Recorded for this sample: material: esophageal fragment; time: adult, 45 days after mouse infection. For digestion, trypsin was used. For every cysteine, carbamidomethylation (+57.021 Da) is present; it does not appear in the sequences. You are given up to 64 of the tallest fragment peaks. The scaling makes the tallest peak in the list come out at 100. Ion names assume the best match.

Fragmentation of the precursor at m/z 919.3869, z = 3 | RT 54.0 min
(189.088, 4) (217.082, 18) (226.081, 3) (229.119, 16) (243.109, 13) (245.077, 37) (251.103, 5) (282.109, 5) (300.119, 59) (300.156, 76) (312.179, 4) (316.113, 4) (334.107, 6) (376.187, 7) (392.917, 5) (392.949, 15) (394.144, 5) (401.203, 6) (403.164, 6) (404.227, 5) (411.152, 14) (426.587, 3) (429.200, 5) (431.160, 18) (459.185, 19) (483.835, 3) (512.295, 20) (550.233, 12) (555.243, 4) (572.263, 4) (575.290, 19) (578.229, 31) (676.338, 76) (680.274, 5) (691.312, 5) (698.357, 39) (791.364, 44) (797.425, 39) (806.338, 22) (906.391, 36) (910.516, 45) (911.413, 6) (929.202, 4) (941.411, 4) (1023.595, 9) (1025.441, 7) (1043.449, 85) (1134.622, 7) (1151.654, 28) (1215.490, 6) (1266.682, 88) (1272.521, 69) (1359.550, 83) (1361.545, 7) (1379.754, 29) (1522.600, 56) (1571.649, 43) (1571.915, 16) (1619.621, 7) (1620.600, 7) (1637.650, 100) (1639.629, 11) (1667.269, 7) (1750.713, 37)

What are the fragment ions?
ion	m/z
y3 +TQR	404.227
y5 +GN	575.290
y6 +T	676.338
y7 +D	791.364
y8 +D	906.391
y9 +H	1043.449
y11 +GD	1215.490
y12 +G	1272.521
y13 +S	1359.550
y13^2+	680.274
y14 +Y	1522.600
y15 +D	1637.650
y16 +I	1750.713
b3 +ALD	300.156
b4 +E	429.200
y9-H2O	1025.441
y15-H2O	1619.621
y15-NH3	1620.600
a4	401.203
int(DT-CO)	189.088
int(DT)	217.082
int(LD)	229.119
int(DE)	245.077
int(YS)	251.103
int(PSD-H2O)	282.109
int(PSD)	300.119
int(SDM)	334.107
int(FID)	376.187
int(DMF)	394.144
int(PSDM)	431.160
int(PSDMF)	578.229
int(PSDMFI)	691.312

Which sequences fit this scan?
ALDEPSDMFIDYSGGDHDDTGNTQR, probability 99%

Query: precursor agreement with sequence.
Theoretical m/z = 919.3841, thus error = +3.1 ppm.

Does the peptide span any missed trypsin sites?
Missed cleavages: none.